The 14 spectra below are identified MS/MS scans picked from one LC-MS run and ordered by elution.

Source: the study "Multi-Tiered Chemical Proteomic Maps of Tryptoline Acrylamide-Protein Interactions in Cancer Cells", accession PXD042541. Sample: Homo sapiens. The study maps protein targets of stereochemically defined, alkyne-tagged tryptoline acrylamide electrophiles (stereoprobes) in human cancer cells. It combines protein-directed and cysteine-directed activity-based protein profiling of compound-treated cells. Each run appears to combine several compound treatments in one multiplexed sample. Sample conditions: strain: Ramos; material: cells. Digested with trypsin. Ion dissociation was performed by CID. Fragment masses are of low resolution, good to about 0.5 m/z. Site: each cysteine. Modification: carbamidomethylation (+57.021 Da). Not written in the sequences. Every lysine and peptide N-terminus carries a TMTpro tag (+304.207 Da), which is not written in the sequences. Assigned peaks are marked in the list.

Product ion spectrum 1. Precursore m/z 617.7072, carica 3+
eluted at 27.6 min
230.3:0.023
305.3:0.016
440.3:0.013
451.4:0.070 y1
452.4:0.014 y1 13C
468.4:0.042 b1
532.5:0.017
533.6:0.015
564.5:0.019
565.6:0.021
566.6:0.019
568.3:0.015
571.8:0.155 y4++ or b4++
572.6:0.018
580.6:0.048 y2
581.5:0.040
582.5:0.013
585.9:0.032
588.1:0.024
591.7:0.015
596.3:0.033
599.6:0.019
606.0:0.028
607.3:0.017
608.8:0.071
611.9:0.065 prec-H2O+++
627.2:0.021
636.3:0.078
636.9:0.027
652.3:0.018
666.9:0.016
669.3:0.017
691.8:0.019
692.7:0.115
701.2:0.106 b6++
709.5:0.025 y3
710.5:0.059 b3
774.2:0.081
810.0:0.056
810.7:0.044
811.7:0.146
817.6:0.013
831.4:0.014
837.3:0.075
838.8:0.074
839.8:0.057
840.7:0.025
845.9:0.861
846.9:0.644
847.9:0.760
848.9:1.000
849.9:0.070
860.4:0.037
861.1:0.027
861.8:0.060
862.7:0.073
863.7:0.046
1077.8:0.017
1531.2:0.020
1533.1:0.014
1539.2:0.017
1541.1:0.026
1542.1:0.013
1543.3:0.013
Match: YLEKEEK
Certainty: high
Modified residues: only the fixed ones; Molecular formula: C66[13C]21H142N12[15N]6O24; Precursor mass error: +1.4 ppm; Observed mass: 1850.100 Da; Order not fixed by the main ion series: L2-E3

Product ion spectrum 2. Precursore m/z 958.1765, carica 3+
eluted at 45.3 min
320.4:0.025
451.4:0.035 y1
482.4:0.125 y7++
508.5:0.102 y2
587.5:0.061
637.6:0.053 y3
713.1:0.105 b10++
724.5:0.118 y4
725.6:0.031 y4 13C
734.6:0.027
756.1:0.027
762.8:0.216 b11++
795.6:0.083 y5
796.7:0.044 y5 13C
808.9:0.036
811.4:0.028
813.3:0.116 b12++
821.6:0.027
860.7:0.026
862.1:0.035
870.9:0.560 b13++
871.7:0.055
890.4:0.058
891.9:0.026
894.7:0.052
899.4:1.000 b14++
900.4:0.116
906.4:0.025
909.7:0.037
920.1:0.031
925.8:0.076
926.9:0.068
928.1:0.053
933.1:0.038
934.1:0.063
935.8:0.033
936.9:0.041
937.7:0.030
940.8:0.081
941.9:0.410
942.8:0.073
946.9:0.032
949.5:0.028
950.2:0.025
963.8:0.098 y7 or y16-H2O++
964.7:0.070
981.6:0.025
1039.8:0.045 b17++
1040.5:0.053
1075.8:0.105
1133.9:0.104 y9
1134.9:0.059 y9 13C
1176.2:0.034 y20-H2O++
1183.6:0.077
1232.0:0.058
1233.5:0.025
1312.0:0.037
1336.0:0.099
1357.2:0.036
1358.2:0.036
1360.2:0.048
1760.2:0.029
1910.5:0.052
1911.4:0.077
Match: AQRPTATYCAVTDGIPAASEGK
Certainty: very high
Modified residues: only the fixed ones; Molecular formula: C111[13C]14H204N30[15N]4O40S; Precursor mass error: +1.1 ppm; Observed mass: 2871.508 Da; Order not fixed by the main ion series: A1-A10, P16-A17

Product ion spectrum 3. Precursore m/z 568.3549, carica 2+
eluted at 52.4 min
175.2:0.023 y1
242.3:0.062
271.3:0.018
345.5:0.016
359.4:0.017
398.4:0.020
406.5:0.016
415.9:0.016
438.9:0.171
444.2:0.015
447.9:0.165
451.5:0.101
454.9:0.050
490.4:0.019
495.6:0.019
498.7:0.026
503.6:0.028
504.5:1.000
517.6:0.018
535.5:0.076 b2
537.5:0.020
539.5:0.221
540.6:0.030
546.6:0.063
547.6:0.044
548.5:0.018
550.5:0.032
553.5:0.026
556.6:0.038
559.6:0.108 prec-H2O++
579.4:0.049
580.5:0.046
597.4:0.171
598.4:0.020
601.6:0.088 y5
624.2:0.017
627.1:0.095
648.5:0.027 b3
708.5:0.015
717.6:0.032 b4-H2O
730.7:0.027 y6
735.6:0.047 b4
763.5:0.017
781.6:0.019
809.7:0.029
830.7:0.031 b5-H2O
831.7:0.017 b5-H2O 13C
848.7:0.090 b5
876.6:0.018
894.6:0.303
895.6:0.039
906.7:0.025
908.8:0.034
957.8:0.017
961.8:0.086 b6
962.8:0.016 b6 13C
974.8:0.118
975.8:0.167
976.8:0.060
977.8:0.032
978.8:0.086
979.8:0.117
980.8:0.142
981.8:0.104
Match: TELSLLR
Certainty: high
Modified residues: only the fixed ones; Molecular formula: C44[13C]7H91N11[15N]2O15; Precursor mass error: +1.7 ppm; Observed mass: 1134.695 Da; Order not fixed by the main ion series: none

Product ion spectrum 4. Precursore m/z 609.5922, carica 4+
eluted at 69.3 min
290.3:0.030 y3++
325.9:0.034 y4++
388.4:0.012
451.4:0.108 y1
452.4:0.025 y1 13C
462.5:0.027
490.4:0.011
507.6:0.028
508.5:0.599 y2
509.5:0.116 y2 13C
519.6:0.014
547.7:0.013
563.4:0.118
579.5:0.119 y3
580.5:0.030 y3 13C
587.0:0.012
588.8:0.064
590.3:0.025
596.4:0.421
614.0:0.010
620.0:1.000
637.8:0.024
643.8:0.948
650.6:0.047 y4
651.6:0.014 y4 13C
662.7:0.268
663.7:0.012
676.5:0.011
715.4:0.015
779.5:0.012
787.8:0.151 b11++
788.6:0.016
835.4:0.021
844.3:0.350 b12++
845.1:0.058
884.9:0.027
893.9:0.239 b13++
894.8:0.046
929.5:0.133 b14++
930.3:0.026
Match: ELFQTPGHTEELVAAGK
Certainty: high
Modified residues: only the fixed ones; Molecular formula: C97[13C]14H177N23[15N]4O33; Precursor mass error: +1.8 ppm; Observed mass: 2434.340 Da; Order not fixed by the main ion series: E1-E11

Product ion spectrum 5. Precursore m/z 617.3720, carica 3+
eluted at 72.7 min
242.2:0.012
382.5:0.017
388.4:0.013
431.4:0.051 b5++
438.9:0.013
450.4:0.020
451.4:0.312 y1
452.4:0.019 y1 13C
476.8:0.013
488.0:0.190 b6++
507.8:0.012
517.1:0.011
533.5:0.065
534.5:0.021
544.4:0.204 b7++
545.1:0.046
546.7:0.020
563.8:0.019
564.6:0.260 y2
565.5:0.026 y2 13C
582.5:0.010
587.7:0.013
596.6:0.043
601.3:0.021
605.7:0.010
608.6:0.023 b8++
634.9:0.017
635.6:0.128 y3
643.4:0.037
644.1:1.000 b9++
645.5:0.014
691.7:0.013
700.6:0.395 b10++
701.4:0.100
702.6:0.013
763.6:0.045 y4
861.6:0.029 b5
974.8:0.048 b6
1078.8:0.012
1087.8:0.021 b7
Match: NQNEALLQAIK
Certainty: very high
Modified residues: only the fixed ones; Molecular formula: C69[13C]14H142N18[15N]4O24; Precursor mass error: +1.3 ppm; Observed mass: 1849.094 Da; Order not fixed by the main ion series: N1-A5

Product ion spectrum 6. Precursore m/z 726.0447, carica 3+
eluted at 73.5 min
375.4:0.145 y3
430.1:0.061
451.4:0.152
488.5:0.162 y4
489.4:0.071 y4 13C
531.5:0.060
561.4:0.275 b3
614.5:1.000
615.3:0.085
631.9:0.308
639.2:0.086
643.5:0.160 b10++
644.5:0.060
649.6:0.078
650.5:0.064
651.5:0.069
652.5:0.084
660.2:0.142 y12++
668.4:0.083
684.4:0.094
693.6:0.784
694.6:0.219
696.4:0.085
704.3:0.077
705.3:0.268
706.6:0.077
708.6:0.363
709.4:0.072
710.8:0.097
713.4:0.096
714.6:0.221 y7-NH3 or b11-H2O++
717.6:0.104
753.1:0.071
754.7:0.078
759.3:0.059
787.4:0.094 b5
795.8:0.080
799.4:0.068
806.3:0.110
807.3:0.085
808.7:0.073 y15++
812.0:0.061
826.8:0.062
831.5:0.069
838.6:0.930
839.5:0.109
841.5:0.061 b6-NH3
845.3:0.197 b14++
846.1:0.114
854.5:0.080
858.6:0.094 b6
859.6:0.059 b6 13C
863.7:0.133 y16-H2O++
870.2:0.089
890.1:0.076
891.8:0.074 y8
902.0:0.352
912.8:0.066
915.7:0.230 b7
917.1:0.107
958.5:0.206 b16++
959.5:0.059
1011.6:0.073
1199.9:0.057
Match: AGQPEAGPWSCSGVILSR
Certainty: very high
Modified residues: only the fixed ones; Molecular formula: C88[13C]7H151N25[15N]2O29S; Precursor mass error: +2.5 ppm; Observed mass: 2175.112 Da; Order not fixed by the main ion series: A1-Q3, P4-E5, P8-S10, C11-V14, S17-R18

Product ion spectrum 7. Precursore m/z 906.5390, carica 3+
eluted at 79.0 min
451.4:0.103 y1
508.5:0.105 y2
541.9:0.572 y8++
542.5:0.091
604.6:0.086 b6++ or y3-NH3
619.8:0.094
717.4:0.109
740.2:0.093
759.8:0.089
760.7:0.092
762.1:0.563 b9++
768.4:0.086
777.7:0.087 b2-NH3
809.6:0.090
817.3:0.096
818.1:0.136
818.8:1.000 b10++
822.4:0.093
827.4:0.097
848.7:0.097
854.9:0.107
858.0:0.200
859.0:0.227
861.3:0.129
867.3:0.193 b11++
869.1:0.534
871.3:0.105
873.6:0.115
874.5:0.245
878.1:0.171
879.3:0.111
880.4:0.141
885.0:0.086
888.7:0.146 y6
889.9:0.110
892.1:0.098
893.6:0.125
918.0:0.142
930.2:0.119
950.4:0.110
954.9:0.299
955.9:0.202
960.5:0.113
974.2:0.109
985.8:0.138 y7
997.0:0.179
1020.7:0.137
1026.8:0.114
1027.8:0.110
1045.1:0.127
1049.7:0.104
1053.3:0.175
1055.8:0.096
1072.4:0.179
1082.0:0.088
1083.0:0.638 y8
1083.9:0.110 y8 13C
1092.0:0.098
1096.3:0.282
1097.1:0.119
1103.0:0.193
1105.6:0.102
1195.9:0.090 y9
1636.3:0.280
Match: KGNAIDEADIPPPVAIGK
Certainty: high
Modified residues: only the fixed ones; Molecular formula: C104[13C]21H208N24[15N]6O35; Precursor mass error: +0.2 ppm; Observed mass: 2716.595 Da; Order not fixed by the main ion series: K1-D9, P13-I16

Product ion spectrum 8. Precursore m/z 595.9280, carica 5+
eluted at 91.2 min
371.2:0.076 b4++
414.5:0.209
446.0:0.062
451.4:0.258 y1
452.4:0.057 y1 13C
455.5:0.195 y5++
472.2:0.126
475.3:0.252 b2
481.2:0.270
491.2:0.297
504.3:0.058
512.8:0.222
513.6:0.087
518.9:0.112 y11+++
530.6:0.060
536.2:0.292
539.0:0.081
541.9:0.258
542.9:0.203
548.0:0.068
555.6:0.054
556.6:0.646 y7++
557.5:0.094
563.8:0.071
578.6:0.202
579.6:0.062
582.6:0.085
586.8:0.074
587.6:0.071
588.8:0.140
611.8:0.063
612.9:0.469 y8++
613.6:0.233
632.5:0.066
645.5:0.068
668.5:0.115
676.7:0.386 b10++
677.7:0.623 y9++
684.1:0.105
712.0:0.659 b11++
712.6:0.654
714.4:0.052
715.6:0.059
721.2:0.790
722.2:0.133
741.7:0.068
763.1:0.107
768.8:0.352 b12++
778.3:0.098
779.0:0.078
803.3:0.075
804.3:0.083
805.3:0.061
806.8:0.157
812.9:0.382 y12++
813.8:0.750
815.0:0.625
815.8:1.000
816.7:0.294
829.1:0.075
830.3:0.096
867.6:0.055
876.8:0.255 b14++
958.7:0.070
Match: AVEHLDDLPGALSELSDLHAHK
Certainty: very high
Modified residues: only the fixed ones; Molecular formula: C119[13C]14H213N31[15N]4O41; Precursor mass error: +0.9 ppm; Observed mass: 2974.604 Da; Order not fixed by the main ion series: A1-V2, E3-H4, L5-G10, S16-D17, L18-H21

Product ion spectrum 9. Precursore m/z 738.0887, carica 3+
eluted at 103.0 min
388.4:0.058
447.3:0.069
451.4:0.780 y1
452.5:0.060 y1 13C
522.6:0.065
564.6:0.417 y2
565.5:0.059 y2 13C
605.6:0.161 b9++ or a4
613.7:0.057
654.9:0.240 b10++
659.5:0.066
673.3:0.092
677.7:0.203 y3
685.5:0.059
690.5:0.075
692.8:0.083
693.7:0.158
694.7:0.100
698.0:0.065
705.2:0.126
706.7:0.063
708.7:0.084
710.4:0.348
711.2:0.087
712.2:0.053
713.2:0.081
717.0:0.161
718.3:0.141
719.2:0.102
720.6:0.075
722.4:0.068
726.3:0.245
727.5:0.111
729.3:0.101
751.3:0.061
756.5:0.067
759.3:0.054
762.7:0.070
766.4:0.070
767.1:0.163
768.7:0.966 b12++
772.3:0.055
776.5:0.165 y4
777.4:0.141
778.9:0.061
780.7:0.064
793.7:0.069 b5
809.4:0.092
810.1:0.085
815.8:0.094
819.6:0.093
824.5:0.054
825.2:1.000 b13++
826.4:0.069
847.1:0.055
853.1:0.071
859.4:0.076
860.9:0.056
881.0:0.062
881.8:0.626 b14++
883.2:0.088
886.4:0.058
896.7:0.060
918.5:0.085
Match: AVASCSEEAVQVLLK
Certainty: high
Modified residues: only the fixed ones; Molecular formula: C84[13C]14H168N20[15N]4O30S; Precursor mass error: +0.6 ppm; Observed mass: 2211.244 Da; Order not fixed by the main ion series: A1-C5, S6-V10

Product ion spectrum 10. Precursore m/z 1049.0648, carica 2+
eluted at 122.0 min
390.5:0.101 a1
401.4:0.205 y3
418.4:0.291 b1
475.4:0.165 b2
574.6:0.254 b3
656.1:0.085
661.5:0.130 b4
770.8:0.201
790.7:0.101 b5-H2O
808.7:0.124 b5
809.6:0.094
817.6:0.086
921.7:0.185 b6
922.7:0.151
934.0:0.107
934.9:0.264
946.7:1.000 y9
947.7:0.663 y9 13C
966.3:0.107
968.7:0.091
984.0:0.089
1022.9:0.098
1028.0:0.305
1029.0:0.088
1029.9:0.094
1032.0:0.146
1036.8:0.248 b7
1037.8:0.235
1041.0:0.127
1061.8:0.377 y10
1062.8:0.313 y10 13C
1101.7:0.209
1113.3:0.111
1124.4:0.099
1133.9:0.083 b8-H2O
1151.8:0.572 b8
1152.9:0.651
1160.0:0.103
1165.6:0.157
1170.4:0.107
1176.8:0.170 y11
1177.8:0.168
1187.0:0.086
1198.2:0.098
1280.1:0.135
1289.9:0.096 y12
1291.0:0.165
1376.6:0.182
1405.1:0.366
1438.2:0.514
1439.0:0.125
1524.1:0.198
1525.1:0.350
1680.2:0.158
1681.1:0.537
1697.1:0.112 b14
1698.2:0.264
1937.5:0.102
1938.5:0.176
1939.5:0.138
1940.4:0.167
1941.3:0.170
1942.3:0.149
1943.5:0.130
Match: IGVSFIDDGSNATDLLR
Certainty: very high
Modified residues: only the fixed ones; Molecular formula: C85[13C]7H150N22[15N]2O31; Precursor mass error: +3.6 ppm; Observed mass: 2096.115 Da; Order not fixed by the main ion series: G9-D14, L15-R17

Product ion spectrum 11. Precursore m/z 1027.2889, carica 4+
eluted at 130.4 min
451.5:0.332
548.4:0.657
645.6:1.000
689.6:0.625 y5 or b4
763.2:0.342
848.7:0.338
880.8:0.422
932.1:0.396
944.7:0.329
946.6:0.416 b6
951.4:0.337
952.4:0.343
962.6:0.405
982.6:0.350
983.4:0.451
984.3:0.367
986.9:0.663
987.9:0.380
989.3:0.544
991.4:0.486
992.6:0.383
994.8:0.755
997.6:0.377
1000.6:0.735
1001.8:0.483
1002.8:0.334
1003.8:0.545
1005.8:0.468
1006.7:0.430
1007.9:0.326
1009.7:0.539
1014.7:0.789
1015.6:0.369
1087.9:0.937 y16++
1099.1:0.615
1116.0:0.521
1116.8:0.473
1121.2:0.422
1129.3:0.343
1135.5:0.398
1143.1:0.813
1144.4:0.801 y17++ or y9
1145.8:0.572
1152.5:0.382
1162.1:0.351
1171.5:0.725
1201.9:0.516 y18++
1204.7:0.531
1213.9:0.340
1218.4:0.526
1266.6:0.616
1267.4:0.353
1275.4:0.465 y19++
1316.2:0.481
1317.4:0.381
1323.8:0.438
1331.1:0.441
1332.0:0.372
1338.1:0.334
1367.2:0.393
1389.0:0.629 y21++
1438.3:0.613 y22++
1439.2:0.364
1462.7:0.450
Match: GIDVEQVSVVINFDLPVDKDGNPDNETYLHR
Certainty: high
Could also be: QLQAINAM[Oxidation]IDPDGTLEALNNMGFPSAMLPSPPK - very low
More than one peptide fits the precursor and some of the fragments.
Modified residues: only the fixed ones; Molecular formula: C169[13C]14H287N43[15N]4O59; Precursor mass error: +0.3 ppm; Observed mass: 4105.126 Da; Order not fixed by the main ion series: G1-Q6, V7-V9, I11-N12, D14-L15, P16-R31

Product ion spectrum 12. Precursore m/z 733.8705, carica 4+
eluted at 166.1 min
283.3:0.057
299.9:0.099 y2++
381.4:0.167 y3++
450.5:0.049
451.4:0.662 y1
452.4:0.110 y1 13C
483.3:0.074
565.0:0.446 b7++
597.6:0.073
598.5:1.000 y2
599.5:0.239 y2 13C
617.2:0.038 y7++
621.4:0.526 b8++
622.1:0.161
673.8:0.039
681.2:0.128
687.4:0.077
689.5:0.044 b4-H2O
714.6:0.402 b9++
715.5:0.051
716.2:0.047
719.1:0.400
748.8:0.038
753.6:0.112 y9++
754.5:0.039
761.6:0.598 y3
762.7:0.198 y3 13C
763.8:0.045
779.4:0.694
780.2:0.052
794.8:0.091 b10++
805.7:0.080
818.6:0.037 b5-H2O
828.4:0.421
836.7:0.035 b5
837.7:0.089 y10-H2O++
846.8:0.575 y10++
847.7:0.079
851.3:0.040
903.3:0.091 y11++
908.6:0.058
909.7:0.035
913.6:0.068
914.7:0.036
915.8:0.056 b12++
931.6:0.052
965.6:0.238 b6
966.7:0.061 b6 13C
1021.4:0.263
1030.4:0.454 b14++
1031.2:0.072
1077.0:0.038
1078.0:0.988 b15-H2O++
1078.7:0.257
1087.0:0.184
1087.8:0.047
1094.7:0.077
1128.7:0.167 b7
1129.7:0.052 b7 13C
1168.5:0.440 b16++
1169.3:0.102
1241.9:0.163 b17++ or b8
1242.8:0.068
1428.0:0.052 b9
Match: GETDEEYLWCIEQTLYFK
Certainty: very high
Modified residues: only the fixed ones; Molecular formula: C122[13C]14H200N24[15N]4O41S; Precursor mass error: +1.1 ppm; Observed mass: 2931.453 Da; Order not fixed by the main ion series: G1-E5, Q13-T14

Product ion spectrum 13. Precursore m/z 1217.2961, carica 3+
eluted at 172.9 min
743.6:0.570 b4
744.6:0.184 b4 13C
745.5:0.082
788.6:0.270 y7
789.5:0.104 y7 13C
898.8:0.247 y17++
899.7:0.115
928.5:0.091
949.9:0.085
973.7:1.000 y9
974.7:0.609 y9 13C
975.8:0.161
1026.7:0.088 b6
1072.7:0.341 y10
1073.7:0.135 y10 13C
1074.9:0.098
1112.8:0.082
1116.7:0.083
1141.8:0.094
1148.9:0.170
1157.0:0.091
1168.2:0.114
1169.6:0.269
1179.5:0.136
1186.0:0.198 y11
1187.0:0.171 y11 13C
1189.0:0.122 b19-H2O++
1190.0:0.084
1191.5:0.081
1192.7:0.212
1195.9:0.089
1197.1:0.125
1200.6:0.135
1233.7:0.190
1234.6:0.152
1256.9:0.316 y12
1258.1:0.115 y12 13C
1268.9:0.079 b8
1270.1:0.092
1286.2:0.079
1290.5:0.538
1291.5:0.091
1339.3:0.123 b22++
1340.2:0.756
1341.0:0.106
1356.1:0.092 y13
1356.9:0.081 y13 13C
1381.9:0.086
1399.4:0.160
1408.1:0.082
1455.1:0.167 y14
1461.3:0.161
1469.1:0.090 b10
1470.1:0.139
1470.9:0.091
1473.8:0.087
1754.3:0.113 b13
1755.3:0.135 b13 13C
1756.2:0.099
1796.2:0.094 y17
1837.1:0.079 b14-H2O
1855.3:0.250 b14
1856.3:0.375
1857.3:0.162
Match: VEPIPWNQAEGDLTPDEVVALVGQGLQEGER
Certainty: high
Modified residues: only the fixed ones; Molecular formula: C154[13C]7H254N40[15N]2O54; Precursor mass error: +1.9 ppm; Observed mass: 3648.866 Da; Order not fixed by the main ion series: V1-I4, P5-W6, N7-Q8, A9-E10, G11-L13, P15-E17, G23-Q24, G25-R31

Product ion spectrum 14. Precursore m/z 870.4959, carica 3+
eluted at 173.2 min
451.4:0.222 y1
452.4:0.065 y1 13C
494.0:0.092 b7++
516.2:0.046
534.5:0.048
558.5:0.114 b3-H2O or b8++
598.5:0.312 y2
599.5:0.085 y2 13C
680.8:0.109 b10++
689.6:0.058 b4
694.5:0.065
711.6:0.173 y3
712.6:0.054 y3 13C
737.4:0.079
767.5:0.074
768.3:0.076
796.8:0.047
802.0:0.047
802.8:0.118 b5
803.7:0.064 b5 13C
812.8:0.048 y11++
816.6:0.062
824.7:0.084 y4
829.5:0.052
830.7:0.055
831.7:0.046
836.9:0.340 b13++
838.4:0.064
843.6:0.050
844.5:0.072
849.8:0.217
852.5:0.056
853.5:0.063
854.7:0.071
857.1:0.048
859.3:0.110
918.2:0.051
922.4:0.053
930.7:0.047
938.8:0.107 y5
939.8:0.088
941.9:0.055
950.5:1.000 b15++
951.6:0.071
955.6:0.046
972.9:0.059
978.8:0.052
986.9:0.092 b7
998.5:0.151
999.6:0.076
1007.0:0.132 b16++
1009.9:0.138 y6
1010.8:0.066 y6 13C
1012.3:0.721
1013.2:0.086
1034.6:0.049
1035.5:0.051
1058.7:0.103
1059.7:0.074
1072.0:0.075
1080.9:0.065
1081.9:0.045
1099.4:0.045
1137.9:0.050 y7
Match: EAALLALEEDIQANLIM[Oxidation]K
Certainty: very high
Modified residues: oxidation on M17; Molecular formula: C103[13C]14H199N23[15N]4O36S; Precursor mass error: +0.6 ppm; Observed mass: 2608.466 Da; Order not fixed by the main ion series: E1-L4, A6-L7, E8-D10